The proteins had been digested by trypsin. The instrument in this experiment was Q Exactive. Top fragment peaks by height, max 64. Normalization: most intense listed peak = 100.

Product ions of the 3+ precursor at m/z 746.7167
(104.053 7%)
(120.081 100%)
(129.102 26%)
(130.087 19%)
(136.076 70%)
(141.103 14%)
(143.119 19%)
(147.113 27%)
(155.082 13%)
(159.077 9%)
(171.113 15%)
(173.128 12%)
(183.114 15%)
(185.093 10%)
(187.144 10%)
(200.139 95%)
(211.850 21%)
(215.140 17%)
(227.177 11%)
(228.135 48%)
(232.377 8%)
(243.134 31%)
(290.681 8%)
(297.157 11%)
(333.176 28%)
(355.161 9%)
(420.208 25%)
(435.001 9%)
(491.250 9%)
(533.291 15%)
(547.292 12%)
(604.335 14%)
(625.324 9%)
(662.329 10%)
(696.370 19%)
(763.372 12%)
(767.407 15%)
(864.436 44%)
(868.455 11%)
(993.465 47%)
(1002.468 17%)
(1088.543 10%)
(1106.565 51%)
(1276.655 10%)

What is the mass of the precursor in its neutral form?
Multiplying (m/z − 1.00728) by 3 gives a neutral mass of 2237.128 Da.

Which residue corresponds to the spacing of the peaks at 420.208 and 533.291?
Peak-to-peak difference 113.083; matches leucine or isoleucine (L/I), residue mass 113.084.

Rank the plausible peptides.
NLSLYEELGILETTELSGEK [very high, 99%]

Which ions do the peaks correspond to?
- y1+, 147.113
- y3+, 333.176
- y4+, 420.208
- y5+, 533.291
- y6+, 662.329
- y7+, 763.372
- y8+, 864.436
- y9+, 993.465
- y10+, 1106.565
- y12+, 1276.655
- b2+, 228.135
- y1-H2O+, 129.102
- y1-NH3+, 130.087
- y10-H2O+, 1088.543
- b3-H2O+, 297.157
- b9-NH3+, 1002.468
- a2+, 200.139
- int(LG-CO), 143.119
- int(LG), 171.113
- int(EL-CO), 215.140
- int(EL), 243.134
- imm(Y), 136.076

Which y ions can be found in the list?
y1, y3, y4, y5, y6, y7, y8, y9, y10 and y12.

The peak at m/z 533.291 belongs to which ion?
That's y5+ at m/z 533.291, in other words the last 5 residues (LSGEK), charge 1+.

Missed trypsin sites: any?
It has none.

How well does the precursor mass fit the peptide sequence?
The calculated m/z comes out at 746.7178, for an error of -1.4 ppm.